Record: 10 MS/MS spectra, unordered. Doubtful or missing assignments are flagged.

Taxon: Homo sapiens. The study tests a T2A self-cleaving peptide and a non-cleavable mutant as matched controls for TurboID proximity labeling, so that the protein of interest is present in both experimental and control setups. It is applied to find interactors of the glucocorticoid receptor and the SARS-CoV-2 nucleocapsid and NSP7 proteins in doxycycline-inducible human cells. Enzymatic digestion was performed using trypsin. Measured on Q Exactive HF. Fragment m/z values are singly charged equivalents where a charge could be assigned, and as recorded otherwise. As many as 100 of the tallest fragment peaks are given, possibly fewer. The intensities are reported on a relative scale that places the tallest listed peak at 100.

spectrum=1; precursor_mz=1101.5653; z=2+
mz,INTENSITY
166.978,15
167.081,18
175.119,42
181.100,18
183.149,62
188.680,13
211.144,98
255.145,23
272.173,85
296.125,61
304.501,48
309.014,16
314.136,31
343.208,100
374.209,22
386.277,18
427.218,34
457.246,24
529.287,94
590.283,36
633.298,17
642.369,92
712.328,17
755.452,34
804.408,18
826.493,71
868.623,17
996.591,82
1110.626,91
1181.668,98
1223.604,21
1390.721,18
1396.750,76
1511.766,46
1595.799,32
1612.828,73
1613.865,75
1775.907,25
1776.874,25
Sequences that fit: {"DTPLYTDNTANGIALLWAPR": 0.99}
Calculated mass: 2201.1117 Da
Intensity explained: 76%
Backbone bonds with an ion: 14 of 19
Assignments:
mz,ion
175.119,y(1)
272.173,y(2)
343.208,y(3)
529.287,y(4)
642.369,y(5)
755.452,y(6)
826.493,y(7)
996.591,y(9)
1110.626,y(10)
1181.668,y(11)
1396.750,y(13)
1612.828,y(15)
1775.907,y(16)
314.136,b(3)
427.218,b(4)
590.283,b(5)
255.145,y(2)-NH3
1595.799,y(15)-NH3
296.125,b(3)-H2O
183.149,int. PL-CO
211.144,int. PL
374.209,int. PLY

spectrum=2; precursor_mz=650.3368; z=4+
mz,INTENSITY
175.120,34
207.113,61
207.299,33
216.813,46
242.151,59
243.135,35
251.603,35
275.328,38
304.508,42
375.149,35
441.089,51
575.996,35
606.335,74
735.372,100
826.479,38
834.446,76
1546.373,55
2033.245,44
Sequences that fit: {"LQVEHPVTEMITGTDLVEW[Trp->Kynurenin]QLR": 0.40, "something else": 0.60}
Assignments:
mz,ion
175.120,y(1)
606.335,y(4)
735.372,y(5)
834.446,y(6)
242.151,b(2)
375.149,int. TGTD

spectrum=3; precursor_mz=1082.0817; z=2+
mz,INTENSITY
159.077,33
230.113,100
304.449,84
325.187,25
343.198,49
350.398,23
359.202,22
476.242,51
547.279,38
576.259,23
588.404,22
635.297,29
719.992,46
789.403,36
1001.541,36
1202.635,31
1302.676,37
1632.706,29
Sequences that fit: not identified

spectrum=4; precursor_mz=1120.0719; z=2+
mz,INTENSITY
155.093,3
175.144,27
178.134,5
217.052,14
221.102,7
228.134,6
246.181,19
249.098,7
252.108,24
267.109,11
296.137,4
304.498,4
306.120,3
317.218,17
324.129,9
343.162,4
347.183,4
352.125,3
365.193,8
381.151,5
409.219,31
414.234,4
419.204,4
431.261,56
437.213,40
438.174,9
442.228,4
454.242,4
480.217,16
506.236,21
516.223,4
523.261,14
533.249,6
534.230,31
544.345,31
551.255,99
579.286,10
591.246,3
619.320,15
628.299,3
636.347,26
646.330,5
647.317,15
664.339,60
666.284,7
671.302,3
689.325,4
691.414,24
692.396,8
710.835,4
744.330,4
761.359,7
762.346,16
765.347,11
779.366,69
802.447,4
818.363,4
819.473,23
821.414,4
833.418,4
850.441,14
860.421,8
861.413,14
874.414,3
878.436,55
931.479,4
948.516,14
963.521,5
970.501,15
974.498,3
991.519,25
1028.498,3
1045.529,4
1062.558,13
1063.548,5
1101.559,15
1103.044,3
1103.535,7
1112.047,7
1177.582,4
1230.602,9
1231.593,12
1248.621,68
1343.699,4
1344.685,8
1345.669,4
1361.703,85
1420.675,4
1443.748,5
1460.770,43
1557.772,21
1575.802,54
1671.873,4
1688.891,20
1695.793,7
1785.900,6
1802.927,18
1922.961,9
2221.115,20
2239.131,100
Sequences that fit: unknown

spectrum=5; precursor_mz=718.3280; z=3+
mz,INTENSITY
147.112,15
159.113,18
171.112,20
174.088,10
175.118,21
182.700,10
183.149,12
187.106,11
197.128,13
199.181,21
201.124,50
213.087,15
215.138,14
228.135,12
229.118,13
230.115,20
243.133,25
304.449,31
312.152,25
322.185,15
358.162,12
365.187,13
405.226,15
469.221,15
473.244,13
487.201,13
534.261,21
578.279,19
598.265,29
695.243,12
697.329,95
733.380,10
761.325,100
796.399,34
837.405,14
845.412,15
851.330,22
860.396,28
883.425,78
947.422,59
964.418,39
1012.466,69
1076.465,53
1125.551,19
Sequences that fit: {"GSC[Cysteinyl]VTQVGLLESVYEM[Oxidation]FR": 0.85, "something else": 0.15}
Calculated mass: 2151.9639 Da
Intensity explained: 62%
Backbone bonds with an ion: 11 of 17
Assignments:
mz,ion
175.118,y(1)
322.185,y(2)
469.221,y(3)
598.265,y(4)
761.325,y(5)
860.396,y(6)
947.422,y(7)
1076.465,y(8)
695.243,b(6)
851.330,b(8)
964.418,b(9)
405.226,y(3)-CH4SO
534.261,y(4)-CH4SO
697.329,y(5)-CH4SO
796.399,y(6)-CH4SO
883.425,y(7)-CH4SO
1012.466,y(8)-CH4SO
1125.551,y(9)-CH4SO

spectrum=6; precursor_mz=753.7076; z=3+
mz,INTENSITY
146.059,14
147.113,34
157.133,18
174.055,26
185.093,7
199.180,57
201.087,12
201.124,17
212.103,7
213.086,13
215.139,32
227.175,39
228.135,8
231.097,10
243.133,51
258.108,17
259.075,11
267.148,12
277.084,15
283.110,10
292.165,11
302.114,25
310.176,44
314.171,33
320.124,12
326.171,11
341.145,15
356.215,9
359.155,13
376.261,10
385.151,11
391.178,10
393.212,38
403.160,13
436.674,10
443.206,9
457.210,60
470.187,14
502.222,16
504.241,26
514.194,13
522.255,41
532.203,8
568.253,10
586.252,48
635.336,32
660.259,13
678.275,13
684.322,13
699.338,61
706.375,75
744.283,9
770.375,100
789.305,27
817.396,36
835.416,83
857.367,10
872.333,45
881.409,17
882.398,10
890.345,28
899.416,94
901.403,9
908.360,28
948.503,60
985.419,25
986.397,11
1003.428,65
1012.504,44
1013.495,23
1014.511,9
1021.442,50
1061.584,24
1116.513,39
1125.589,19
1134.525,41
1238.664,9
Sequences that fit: {"EW[Trp->Kynurenin]TEQETLLLLEALEM[Oxidation]YK": 0.90}
Calculated mass: 2258.1028 Da
Intensity explained: 78%
Backbone bonds with an ion: 13 of 17
Assignments:
mz,ion
147.113,y(1)
310.176,y(2)
457.210,y(3)
586.252,y(4)
699.338,y(5)
770.375,y(6)
899.416,y(7)
1012.504,y(8)
1125.589,y(9)
1238.664,y(10)
320.124,b(2)
678.275,b(5)
908.360,b(7)
1021.442,b(8)
1134.525,b(9)
292.165,y(2)-H2O
393.212,y(3)-CH4SO
522.255,y(4)-CH4SO
635.336,y(5)-CH4SO
706.375,y(6)-CH4SO
835.416,y(7)-CH4SO
881.409,y(7)-H2O
882.398,y(7)-NH3
948.503,y(8)-CH4SO
1061.584,y(9)-CH4SO
302.114,b(2)-H2O
403.160,b(3)-H2O
532.203,b(4)-H2O
660.259,b(5)-H2O
789.305,b(6)-H2O
890.345,b(7)-H2O
1003.428,b(8)-H2O
1116.513,b(9)-H2O
199.180,int. LL-CO
201.087,int. EA
213.086,int. TE-H2O
215.139,int. TL
227.175,int. LL
231.097,int. TE
243.133,int. LE
258.108,int. EQ
259.075,int. EM[Oxidation]-H2O
277.084,int. EM[Oxidation]
314.171,int. LEA
341.145,int. TEQ-H2O
356.215,int. LLE
359.155,int. TEQ

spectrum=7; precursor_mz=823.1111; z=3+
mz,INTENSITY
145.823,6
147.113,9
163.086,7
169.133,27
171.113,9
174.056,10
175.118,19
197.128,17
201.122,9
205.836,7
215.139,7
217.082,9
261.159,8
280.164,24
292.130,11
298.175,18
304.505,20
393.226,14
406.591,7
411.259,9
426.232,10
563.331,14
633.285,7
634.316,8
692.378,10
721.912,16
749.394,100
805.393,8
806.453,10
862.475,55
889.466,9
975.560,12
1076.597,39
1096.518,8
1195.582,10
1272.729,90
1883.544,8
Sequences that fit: {"W[Trp->Kynurenin]TAISALEYGVPVTLIGEAVFAR": 0.90}
Calculated mass: 2466.3159 Da
Intensity explained: 78%
Backbone bonds with an ion: 12 of 22
Assignments:
mz,ion
175.118,y(1)
393.226,y(3)
563.331,y(5)
692.378,y(6)
749.394,y(7)
862.475,y(8)
975.560,y(9)
1076.597,y(10)
1272.729,y(12)
292.130,b(2)
634.316,b(6)
1096.518,b(10)
1195.582,b(11)
163.086,a(1)
169.133,int. VP-CO
171.113,int. IG
197.128,int. VP
201.122,int. IS
215.139,int. TL
280.164,int. PVT-H2O
298.175,int. PVT
411.259,int. PVTL

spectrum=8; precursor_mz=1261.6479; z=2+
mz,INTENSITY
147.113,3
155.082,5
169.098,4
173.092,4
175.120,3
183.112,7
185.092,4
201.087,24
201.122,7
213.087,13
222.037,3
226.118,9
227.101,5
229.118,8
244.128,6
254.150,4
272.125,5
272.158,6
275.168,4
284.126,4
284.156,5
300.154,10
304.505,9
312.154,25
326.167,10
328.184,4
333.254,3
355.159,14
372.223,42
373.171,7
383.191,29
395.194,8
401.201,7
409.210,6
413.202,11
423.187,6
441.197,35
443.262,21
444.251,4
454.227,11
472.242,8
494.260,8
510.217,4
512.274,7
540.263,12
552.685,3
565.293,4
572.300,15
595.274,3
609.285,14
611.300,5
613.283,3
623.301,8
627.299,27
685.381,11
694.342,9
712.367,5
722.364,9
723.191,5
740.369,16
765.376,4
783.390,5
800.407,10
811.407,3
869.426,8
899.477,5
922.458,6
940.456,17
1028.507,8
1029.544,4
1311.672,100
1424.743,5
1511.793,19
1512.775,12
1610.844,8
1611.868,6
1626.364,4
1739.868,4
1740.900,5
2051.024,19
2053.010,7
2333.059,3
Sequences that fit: unassigned

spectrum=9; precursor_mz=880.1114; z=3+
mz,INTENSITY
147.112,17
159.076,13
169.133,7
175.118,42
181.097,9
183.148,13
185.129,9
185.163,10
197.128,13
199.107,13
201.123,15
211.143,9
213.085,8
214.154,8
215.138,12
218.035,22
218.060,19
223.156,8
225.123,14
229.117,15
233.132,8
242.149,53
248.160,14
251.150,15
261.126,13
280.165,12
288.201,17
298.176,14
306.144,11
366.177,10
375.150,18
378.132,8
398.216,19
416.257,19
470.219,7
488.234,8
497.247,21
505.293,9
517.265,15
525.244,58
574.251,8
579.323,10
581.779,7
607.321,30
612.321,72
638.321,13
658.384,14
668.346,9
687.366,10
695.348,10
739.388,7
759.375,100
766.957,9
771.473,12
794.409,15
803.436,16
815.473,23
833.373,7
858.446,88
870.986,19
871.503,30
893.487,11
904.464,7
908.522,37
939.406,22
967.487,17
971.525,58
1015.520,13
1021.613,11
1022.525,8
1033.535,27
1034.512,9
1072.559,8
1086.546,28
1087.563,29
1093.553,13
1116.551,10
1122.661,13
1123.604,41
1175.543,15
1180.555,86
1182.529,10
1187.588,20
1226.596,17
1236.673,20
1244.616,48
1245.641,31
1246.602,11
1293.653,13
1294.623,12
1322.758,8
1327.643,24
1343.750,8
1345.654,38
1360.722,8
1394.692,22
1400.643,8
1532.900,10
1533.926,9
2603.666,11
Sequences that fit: no confident match

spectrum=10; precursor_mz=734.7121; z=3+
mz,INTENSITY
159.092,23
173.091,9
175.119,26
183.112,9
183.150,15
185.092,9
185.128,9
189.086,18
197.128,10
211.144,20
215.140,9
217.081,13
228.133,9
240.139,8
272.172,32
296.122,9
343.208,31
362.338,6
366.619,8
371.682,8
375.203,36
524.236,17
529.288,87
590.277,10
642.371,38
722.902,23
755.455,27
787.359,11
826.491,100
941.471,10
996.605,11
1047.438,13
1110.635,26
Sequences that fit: {"DTPLYTDNTANGIALLWAPR": 0.99}
Calculated mass: 2201.1117 Da
Intensity explained: 73%
Backbone bonds with an ion: 11 of 19
Assignments:
mz,ion
175.119,y(1)
272.172,y(2)
343.208,y(3)
529.288,y(4)
642.371,y(5)
755.455,y(6)
826.491,y(7)
996.605,y(9)
1110.635,y(10)
217.081,b(2)
590.277,b(5)
296.122,b(3)-H2O
189.086,a(2)
173.091,int. TA
183.150,int. PL-CO
185.128,int. IA
211.144,int. PL
159.092,W immonium